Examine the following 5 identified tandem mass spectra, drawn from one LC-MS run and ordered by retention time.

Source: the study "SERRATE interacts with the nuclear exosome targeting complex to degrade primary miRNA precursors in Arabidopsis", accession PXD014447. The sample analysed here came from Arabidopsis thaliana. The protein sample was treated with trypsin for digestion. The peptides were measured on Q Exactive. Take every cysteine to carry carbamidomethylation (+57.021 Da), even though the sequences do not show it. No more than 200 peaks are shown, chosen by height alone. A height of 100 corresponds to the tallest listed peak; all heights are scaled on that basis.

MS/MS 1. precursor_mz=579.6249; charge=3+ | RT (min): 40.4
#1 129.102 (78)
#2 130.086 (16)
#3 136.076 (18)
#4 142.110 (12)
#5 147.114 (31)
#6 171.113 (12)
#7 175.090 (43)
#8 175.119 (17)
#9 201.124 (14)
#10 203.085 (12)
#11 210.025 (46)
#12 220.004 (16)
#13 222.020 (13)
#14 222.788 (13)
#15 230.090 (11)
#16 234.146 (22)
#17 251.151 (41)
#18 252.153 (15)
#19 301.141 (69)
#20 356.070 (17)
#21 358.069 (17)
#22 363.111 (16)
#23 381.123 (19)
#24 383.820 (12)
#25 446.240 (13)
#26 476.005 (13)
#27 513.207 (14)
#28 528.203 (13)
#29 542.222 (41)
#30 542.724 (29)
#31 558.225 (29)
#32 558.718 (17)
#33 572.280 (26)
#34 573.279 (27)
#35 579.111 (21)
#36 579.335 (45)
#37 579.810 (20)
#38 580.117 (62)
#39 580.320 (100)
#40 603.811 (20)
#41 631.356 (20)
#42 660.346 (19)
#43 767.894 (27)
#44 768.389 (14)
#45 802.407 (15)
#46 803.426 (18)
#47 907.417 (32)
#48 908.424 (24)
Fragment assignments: y1-H2O+ 129.102; y1-NH3+ 130.086; y1+ 147.114; a2+ 175.090; b2+ 203.085; y2+ 234.146; y8++ 446.240; y11++ 603.811; y12++ 660.346; y14++ 767.894; y15++ 803.426
Peptide call: MATNLTVDGNRSDKSK [probable]
Mods: none | Theoretical neutral mass: 1735.8523 Da | Mass error: +0.3 ppm | Bond coverage: 7 of 15 | Measured neutral mass: 1735.853 Da | Order not fixed by the main ion series: T3-N4, T6-D8, G9-K14

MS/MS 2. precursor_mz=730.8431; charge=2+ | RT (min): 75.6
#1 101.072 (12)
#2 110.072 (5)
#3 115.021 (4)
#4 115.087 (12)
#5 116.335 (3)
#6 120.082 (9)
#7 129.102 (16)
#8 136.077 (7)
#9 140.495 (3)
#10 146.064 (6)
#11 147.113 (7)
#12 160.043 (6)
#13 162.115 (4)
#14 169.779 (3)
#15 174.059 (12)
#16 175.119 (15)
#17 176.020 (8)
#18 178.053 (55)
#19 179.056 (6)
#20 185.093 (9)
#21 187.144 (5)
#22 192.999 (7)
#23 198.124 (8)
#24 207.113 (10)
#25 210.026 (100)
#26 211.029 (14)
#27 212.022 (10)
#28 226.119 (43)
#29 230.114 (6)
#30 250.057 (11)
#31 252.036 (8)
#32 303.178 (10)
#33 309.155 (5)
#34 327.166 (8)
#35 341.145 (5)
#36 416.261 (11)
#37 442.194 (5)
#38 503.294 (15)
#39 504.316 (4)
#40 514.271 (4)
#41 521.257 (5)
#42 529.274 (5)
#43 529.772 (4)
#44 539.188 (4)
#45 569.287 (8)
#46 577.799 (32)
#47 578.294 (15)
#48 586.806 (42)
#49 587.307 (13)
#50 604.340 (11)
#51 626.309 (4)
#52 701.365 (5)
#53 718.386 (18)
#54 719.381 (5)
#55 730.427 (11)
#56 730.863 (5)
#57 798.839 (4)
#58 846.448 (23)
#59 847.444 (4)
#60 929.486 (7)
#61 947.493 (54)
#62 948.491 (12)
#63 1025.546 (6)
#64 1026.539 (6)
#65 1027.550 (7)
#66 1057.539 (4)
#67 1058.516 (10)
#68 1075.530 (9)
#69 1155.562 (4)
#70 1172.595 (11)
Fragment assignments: Q immonium 101.072; a1+ 146.064; b1+ 174.059; y1+ 175.119; int(PQ-CO) 198.124; int(PQ) 226.119; int(QT) 230.114; y2+ 303.178; int(PQT-H2O) 309.155; int(PQT) 327.166; int(DPQ) 341.145; y3+ 416.261; int(DPQT) 442.194; y4+ 503.294; y9-H2O++ 529.274; y9-H2O++ isotope 529.772; y10-H2O++ 577.799; y10-NH3++ 578.294; y10++ 586.806; y10++ isotope 587.307; y5+ 604.340; y6-NH3+ 701.365; y6+ 718.386; y7+ 846.448; y7+ isotope 847.444; y8-H2O+ 929.486; y8+ 947.493; y8+ isotope 948.491; y9-H2O+ 1057.539; y9-NH3+ 1058.516; y10+ 1172.595
Peptide call: [+42.0106]-MDPQTQNTSLQR [secure]
Mods: acetylation on the N-terminus | Theoretical neutral mass: 1459.6725 Da | Mass error: -0.6 ppm | Bond coverage: 10 of 11 | Measured neutral mass: 1459.672 Da | Order not fixed by the main ion series: P3-Q4

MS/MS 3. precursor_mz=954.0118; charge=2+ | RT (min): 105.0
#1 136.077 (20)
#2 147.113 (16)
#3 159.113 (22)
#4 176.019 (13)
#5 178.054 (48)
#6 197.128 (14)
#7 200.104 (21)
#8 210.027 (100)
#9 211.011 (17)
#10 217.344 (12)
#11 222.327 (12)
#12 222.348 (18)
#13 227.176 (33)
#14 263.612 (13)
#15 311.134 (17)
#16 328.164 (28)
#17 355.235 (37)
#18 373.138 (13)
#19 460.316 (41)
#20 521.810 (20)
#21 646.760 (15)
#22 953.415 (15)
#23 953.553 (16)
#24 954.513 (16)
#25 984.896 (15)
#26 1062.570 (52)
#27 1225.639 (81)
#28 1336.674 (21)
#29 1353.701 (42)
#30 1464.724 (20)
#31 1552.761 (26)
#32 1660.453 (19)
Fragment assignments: Y immonium 136.077; y1+ 147.113; int(QA) 200.104; b2+ 227.176; int(QAQ) 328.164; b3+ 355.235; y4+ 460.316; y10+ 1062.570; y11+ 1225.639; y12-NH3+ 1336.674; y12+ 1353.701; y13-NH3+ 1464.724
Peptide call: LLQAQQYSDTEAVTLVK [probable]
Mods: none | Theoretical neutral mass: 1906.0048 Da | Mass error: +2.2 ppm | Bond coverage: 7 of 16 | Measured neutral mass: 1906.009 Da | Order not fixed by the main ion series: A4-Q5, S8-V13, T14-V16

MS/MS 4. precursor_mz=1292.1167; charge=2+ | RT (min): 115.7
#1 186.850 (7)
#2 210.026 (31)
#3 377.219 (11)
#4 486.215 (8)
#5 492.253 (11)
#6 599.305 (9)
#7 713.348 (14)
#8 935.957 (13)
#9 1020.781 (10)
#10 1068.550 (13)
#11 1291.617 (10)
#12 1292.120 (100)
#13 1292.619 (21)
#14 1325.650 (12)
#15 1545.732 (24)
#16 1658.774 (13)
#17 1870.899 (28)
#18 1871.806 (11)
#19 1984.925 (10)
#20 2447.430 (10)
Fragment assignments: y3+ 377.219; y4+ 492.253; b5+ 599.305; b6+ 713.348; y17++ 935.957; y9+ 1068.550; parent++ 1292.120; parent++ isotope 1292.619; y12+ 1325.650; y14+ 1545.732; y17+ 1870.899; y18+ 1984.925
Peptide call: LLEQDNPDLGYDAAKGEYVDMVK [probable]
Mods: none | Theoretical neutral mass: 2582.2210 Da | Mass error: -0.8 ppm | Bond coverage: 7 of 22 | Measured neutral mass: 2582.219 Da | Order not fixed by the main ion series: L1-D5, P7-L9, G10-Y11, D12-A14, K15-V19, M21-K23

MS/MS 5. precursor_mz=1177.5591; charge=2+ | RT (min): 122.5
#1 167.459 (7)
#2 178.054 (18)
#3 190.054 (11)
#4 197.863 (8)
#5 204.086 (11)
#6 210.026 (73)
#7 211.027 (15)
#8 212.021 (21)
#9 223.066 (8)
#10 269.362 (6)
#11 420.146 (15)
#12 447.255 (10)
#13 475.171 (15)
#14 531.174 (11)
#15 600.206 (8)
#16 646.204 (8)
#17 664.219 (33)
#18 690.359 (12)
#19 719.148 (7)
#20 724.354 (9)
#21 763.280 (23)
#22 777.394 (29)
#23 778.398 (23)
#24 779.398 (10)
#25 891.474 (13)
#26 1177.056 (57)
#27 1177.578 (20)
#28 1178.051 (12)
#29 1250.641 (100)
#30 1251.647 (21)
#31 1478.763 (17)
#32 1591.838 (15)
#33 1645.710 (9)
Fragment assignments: b1+ 190.054; b3+ 420.146; int(ETED) 475.171; b4-H2O+ 531.174; b5-H2O+ 646.204; b5+ 664.219; b6+ 763.280; y8-NH3+ 891.474; y12+ 1250.641; y12+ isotope 1251.647; y14+ 1478.763; y15+ 1591.838
Peptide call: [+42.0106]-M[+15.9949]ETEDVLDIPASSNFGSEVKK [probable]
Mods: acetylation on the N-terminus and oxidation on M1 | Theoretical neutral mass: 2353.0995 Da | Mass error: +1.8 ppm | Bond coverage: 6 of 20 | Measured neutral mass: 2353.104 Da | Order not fixed by the main ion series: E2-T3, E4-D5, D8-I9, P10-K21